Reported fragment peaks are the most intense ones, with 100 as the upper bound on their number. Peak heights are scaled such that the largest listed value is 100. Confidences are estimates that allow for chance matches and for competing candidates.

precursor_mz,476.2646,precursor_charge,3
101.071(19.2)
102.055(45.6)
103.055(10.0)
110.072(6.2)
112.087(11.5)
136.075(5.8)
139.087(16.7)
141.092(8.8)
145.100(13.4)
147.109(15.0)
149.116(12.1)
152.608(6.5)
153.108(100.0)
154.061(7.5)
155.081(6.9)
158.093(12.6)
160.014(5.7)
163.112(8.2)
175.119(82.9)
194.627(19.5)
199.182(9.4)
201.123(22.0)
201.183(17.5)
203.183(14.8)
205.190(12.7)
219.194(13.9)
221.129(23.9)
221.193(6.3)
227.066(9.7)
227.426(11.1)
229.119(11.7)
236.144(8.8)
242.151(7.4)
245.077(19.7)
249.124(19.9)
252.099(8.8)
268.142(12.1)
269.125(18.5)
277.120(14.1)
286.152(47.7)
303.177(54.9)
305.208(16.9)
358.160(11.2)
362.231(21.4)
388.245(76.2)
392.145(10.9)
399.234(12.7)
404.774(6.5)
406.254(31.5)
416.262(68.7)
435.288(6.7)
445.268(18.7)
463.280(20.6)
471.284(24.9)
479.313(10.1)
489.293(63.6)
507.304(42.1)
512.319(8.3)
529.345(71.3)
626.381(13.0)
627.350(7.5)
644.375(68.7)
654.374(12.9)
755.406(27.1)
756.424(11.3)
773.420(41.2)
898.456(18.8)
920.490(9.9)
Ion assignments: 175.119 -> y1 +R | 303.177 -> y2 +Q | 416.262 -> y3 +I | 529.345 -> y4 +L | 644.375 -> y5 +D | 773.420 -> y6 +E | 920.490 -> y7 +F | 406.254 -> b1 +(+304.21)-T | 507.304 -> b2 +T | 654.374 -> b3 +F | 898.456 -> b5 +ED | 158.093 -> y1-NH3 | 286.152 -> y2-NH3 | 399.234 -> y3-NH3 | 512.319 -> y4-NH3 | 627.350 -> y5-NH3 | 755.406 -> y6-H2O | 489.293 -> b2-H2O | 479.313 -> a2 | 626.381 -> a3 | 201.123 -> DL-CO internal | 221.129 -> TF-CO internal | 227.066 -> ED-H2O internal | 229.119 -> DL internal | 242.151 -> IQ internal | 245.077 -> ED internal | 249.124 -> TF internal | 277.120 -> FE internal | 358.160 -> EDL internal | 392.145 -> FED internal | 101.071 -> imm(Q) | 102.055 -> imm(E) | 112.087 -> imm(R-NH3)
Best candidate: (+304.21)-TTFEDLIQR - 0.99
Mods: an iTRAQ 8-plex tag on the N-terminus; Molecular formula: C56[13C]7H103N16[15N]O20; Monoisotopic mass: 1425.7770 Da; Error: -3.6 ppm; Matched intensity: 62%; Bond coverage: 8 of 8; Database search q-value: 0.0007; Observed mass: 1425.772 Da; Stretches of unproven order: none

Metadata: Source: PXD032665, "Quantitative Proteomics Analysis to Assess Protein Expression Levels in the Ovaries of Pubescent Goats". Taxonomy: Capra hircus. Experimental condition: strain: Anhui white goat; material: ovary; itraq mix: prepubertal and pubertal ovaries. enzyme=trypsin. MS/MS acquired on Q Exactive HF.